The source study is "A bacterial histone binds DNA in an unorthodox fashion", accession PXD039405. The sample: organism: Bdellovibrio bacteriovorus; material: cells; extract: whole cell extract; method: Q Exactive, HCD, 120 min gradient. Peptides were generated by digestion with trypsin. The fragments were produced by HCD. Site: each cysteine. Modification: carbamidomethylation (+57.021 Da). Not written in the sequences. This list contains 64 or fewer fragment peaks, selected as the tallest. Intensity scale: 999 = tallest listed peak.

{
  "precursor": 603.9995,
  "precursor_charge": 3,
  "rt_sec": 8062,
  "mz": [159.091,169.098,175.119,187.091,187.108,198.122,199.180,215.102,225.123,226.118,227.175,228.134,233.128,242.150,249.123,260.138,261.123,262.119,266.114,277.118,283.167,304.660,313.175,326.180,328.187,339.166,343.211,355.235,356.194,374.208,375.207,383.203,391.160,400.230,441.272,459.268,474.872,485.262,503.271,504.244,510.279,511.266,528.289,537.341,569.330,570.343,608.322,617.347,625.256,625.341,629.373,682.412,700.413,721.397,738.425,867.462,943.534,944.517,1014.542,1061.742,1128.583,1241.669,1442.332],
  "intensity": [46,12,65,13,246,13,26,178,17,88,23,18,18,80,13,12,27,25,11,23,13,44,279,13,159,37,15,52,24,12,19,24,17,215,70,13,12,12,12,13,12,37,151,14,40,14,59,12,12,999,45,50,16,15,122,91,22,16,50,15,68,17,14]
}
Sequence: DVLLQLNFEIPQGPAR
Reliability: 0.99
Lower-ranked matches: none found
Precursor mass error: -1.0 ppm; Matched intensity: 89%; Bonds covered: 13 of 15; Taxon: Bdellovibrio bacteriovorus; Observed mass: 1808.977 Da; Stretches of unproven order: D1-V2, P14-A15
Peak assignments:
- 175.119: y1
- 343.211: y3
- 400.230: y4
- 528.289: y5
- 625.341: y6
- 313.175: y6++
- 738.425: y7
- 867.462: y8
- 1014.542: y9
- 1128.583: y10
- 1241.669: y11
- 215.102: b2
- 328.187: b3
- 441.272: b4
- 569.330: b5
- 682.412: b6
- 943.534: b8
- 326.180: y3-NH3
- 383.203: y4-NH3
- 511.266: y5-NH3
- 608.322: y6-NH3
- 304.660: y6-NH3++
- 721.397: y7-NH3
- 187.108: a2
- 169.098: PA internal
- 198.122: PQ-CO internal
- 199.180: LL-CO internal
- 226.118: PQ internal
- 227.175: LL internal
- 228.134: LN internal
- 242.150: LQ internal
- 249.123: FE-CO internal
- 262.119: NF internal
- 277.118: FE internal
- 355.235: LLQ internal
- 356.194: QLN internal
- 391.160: NFE internal
- 504.244: LNFE internal